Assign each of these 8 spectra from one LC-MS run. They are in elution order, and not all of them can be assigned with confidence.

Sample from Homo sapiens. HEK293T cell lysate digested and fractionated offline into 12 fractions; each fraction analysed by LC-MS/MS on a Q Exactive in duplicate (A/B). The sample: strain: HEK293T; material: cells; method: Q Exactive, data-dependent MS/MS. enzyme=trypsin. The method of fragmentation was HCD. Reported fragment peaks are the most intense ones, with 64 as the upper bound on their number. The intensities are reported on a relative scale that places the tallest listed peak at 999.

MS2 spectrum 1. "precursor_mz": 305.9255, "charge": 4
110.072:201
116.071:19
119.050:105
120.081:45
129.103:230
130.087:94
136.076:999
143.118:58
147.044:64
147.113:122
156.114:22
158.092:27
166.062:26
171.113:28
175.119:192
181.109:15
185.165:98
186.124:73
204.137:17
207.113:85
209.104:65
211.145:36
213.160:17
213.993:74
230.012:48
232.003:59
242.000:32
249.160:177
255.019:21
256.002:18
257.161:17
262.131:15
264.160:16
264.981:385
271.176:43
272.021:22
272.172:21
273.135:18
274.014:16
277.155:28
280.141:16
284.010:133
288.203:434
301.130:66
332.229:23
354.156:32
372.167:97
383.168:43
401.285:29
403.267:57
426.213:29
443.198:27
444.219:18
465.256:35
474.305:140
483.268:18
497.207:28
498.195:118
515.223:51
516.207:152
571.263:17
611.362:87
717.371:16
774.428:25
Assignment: YIVAYHAAGKK
Probability correct: 0.99
Mods: none | Formula: C58H89N15O14 | Taxon: Homo sapiens
Peak identities: imm H = 110.072, y1-H2O = 129.103, y1-NH3 = 130.087, imm Y = 136.076, y1 = 147.113, a2 = 249.160, internal-AGK = 257.161, b2 = 277.155, internal-HAA = 280.141, y3 = 332.229, internal-AYH = 372.167, y4 = 403.267, y5 = 474.305, y6 = 611.362, y7 = 774.428

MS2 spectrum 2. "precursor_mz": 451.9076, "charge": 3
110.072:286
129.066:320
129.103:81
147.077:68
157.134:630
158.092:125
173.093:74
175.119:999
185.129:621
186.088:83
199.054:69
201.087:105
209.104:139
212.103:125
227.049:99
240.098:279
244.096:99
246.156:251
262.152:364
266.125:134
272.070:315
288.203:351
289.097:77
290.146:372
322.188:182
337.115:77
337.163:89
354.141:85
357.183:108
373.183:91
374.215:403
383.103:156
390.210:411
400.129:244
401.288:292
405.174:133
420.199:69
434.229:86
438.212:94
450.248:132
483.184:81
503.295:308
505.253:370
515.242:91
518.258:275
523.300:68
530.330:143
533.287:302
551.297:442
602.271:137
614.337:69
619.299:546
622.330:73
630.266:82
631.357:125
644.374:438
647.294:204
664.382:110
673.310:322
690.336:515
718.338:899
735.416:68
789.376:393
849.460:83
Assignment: IAHQTIANMQAR
Probability correct: 0.99
Mods: none | Formula: C56H96N20O17S | Taxon: Homo sapiens
Peak identities: imm H = 110.072, a2 = 157.134, y1-NH3 = 158.092, y1 = 175.119, b2 = 185.129, internal-AN = 186.088, internal-AH = 209.104, y2 = 246.156, internal-HQ = 266.125, b3 = 322.188, y6-NH3^2 = 337.163, y3 = 374.215, internal-AHQT = 438.212, b4 = 450.248, y4 = 505.253, a5 = 523.300, b5-H2O = 533.287, b5 = 551.297, y5-NH3 = 602.271, y5 = 619.299, b6 = 664.382, y6-NH3 = 673.310, y6 = 690.336, b7 = 735.416, b8 = 849.460

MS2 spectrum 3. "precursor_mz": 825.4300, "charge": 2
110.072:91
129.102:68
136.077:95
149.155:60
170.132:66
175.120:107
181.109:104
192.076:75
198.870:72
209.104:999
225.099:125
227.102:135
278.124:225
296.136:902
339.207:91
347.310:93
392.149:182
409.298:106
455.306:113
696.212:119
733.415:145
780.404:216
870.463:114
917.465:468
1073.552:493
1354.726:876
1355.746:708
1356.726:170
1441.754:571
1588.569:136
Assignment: AHSPALGVHSFSGVQR
Probability correct: 0.90
Mods: none | Formula: C72H112N24O21 | Taxon: Homo sapiens
Peak identities: imm H = 110.072, y1 = 175.120, a2 = 181.109, b2 = 209.104, internal-HS = 225.099, b3-H2O = 278.124, b3 = 296.136, y7 = 780.404, b9 = 870.463, y8 = 917.465, y10 = 1073.552, y13 = 1354.726, y14 = 1441.754

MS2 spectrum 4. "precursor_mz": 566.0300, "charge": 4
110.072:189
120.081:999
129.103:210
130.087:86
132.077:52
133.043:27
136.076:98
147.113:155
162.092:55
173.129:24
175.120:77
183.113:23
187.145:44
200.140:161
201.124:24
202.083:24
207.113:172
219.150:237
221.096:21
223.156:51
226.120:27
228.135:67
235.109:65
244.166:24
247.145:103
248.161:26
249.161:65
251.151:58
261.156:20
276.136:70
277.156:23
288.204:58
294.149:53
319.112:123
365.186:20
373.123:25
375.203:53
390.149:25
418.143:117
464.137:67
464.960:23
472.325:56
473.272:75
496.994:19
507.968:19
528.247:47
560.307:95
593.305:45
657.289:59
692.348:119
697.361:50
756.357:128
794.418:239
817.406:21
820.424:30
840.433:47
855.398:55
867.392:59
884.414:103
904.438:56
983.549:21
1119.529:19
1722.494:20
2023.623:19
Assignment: FSNC[+57.0215]FSRPEQTLPHSPQTK
Probability correct: 0.90
Mods: carbamidomethylation on C4 | Formula: C98H149N29O31S | Taxon: Homo sapiens
Peak identities: imm H = 110.072, imm F = 120.081, y1-H2O = 129.103, y1-NH3 = 130.087, imm C(cam) = 133.043, y1 = 147.113, internal-SN = 202.083, a2 = 207.113, internal-PQ = 226.120, y4-H2O^2 = 228.135, b2 = 235.109, y2 = 248.161, y4 = 473.272, y5 = 560.307, y6 = 697.361, y7 = 794.418

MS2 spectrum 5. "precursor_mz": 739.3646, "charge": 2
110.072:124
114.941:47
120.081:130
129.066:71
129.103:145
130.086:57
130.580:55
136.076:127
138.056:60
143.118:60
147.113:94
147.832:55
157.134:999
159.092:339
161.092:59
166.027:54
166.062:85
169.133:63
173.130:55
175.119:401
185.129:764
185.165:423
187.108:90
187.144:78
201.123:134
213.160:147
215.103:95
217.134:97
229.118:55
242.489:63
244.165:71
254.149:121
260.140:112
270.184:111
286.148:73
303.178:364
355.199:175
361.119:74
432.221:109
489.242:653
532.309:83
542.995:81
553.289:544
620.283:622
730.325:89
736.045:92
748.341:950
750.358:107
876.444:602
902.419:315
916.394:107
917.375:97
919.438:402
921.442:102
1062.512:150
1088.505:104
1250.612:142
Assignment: ALSTWK[+43.0058]QMGEQR
Probability correct: 0.60
Other candidates: [+43.0058]-ALSTWKQMGEQR, probability 0.35
Taxon: Homo sapiens
Peak identities (top candidate): a2 = 157.134, imm W = 159.092, internal-LS-CO = 173.130, y1 = 175.119, b2 = 185.129, internal-LS = 201.123, a3 = 244.165, b3-H2O = 254.149, y2-NH3 = 286.148, y2 = 303.178, b4-H2O = 355.199, y3 = 432.221, y4 = 489.242, y5 = 620.283, y6-H2O = 730.325, y6 = 748.341, y7-NH3 = 902.419, y7 = 919.438, y8-NH3 = 1088.505

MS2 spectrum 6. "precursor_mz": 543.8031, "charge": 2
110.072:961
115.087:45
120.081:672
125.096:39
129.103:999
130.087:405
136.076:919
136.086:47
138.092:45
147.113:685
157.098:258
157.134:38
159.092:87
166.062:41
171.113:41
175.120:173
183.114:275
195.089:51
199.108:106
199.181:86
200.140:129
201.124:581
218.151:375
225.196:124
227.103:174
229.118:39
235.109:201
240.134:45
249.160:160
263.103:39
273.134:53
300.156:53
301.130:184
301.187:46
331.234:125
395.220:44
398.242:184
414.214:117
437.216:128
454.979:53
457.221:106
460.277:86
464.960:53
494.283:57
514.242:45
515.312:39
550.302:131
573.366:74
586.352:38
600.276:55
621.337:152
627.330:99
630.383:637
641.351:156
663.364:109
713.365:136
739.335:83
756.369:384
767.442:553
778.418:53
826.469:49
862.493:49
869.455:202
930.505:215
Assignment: [+43.0058]-LYHGLELAK
Probability correct: 0.99
Mods: carbamylation on the N-terminus | Formula: C50H79N13O14 | Taxon: Homo sapiens
Peak identities: imm H = 110.072, a1 = 129.103, y1-NH3 = 130.087, imm Y = 136.076, y1 = 147.113, b1 = 157.098, internal-GL = 171.113, internal-HG = 195.089, y2-H2O = 200.140, y2-NH3 = 201.124, y2 = 218.151, internal-YH-CO = 273.134, internal-GLE = 300.156, internal-YH = 301.130, y3 = 331.234, internal-HGLE = 437.216, b3 = 457.221, y4 = 460.277, b4 = 514.242, y5 = 573.366, b5 = 627.330, y6 = 630.383, b6 = 756.369, y7 = 767.442, b7 = 869.455, y8 = 930.505

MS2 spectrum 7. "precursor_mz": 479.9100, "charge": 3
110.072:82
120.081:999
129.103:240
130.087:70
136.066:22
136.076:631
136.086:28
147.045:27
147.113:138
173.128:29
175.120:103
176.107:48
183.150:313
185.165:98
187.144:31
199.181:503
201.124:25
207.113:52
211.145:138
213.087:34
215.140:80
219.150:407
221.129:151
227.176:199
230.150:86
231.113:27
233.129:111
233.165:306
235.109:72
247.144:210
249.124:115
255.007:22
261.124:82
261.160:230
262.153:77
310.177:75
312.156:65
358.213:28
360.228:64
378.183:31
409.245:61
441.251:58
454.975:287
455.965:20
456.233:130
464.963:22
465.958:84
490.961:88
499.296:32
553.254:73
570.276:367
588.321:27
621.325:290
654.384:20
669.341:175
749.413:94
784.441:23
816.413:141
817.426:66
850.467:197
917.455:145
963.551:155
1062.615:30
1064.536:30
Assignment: YPLFTFVNGHSR
Probability correct: 0.90
Mods: none | Formula: C68H96N18O17 | Taxon: Homo sapiens
Peak identities: imm H = 110.072, imm F = 120.081, imm Y = 136.076, y1 = 175.120, a2 = 233.129, b2 = 261.124, y2 = 262.153, internal-PLF = 358.213, y4 = 456.233, y5-NH3 = 553.254, y5 = 570.276, y6 = 669.341, y7 = 816.413, y8 = 917.455, y9 = 1064.536

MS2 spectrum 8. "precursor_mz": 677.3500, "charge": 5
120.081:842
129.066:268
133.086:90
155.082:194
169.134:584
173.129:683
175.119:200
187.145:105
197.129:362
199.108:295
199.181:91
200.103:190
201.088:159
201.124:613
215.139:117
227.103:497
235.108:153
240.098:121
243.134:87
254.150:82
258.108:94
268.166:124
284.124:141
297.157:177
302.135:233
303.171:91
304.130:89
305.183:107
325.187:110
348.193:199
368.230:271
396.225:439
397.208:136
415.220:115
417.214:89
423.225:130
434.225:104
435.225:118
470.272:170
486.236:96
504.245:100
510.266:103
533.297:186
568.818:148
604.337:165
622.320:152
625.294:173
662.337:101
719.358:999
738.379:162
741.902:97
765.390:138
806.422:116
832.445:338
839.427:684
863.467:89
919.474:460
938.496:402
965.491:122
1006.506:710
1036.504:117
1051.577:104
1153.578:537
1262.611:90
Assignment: AGAPVPEPPKEEQQQ[+0.9840]ALEQFAAAAAHSTPVRR
Probability correct: 0.30
Other candidates: AGAPVPEPPKEEQ[+0.9840]QQALEQFAAAAAHSTPVRR, probability 0.30; AGAPVPEPPKEEQQ[+0.9840]QALEQFAAAAAHSTPVRR, probability 0.25; anything else, probability 0.15
Taxon: Homo sapiens
Peak identities (top candidate): imm F = 120.081, b2 = 129.066, y1 = 175.119, b3 = 200.103, internal-APV = 268.166, b4 = 297.157, internal-GAPV = 325.187, a5 = 368.230, b5 = 396.225, internal-PVPE = 423.225, y10^2 = 533.297, y11^2 = 568.818, y12^2 = 604.337, b7 = 622.320, y14^2 = 741.902, y15^2 = 806.422